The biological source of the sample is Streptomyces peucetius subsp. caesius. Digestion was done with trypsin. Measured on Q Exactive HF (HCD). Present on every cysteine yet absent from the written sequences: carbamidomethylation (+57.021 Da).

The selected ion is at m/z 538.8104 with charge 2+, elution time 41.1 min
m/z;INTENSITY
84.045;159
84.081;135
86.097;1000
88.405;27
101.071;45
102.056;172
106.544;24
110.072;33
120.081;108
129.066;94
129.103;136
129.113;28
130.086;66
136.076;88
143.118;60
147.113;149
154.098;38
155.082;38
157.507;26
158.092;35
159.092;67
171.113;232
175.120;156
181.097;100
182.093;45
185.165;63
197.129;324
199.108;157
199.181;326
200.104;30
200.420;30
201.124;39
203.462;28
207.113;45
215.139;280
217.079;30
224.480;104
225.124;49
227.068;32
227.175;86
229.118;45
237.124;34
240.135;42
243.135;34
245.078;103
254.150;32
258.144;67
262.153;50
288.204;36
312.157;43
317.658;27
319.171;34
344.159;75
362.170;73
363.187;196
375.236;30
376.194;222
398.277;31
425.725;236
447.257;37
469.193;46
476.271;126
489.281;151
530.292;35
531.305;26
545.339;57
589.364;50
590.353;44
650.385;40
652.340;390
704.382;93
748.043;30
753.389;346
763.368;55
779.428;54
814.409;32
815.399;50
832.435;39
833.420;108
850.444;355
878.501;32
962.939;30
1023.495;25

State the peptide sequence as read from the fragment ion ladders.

Neutral mass 1075.606 Da (precursor m/z 538.8104, 2+).

Reading from the C-terminal end, the y series starts at water plus a proton (19.018):
y1 175.120: +156.102 = R
y2 262.153: +87.033 = S
y3 319.171: +57.018 = G
y4 376.194: +57.023 = G
y5 489.281: +113.087 = L/I
y6 652.340: +163.059 = Y
y7 753.389: +101.049 = T
y8 850.444: +97.055 = P
What is left from the last y ion to MH+: 226.17 = a gap consistent with L/I + L/I

From these steps alone: [226.17 Da]PTYLGGSR. Mass does not tell L from I, so L stands for either.

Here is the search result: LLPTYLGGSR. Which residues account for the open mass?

LL accounts for the 226.17 gap (calc. 226.168).
Peptide mass: 1075.603 Da (calculated).

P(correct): 0.99
Assignments:
- immonium L/I, 86.097
- y6, 652.340
- y8, 850.444
- y7, 753.389
- a2, 199.181
- y8(2+), 425.725
- int(LG), 171.113
- y4, 376.194
- int(PT), 199.108
- y1, 175.120
- y5, 489.281
- y8-NH3, 833.420
- int(PT-H2O), 181.097
- immonium Y, 136.076
- b2, 227.175
- int(PTY-H2O), 344.159
- int(PTY), 362.170
- int(LG-CO), 143.118
- y2, 262.153
- y8-H2O, 832.435
- y1-NH3, 158.092
- precursor-NH3(2+), 530.292
- y3, 319.171
- immonium R, 129.113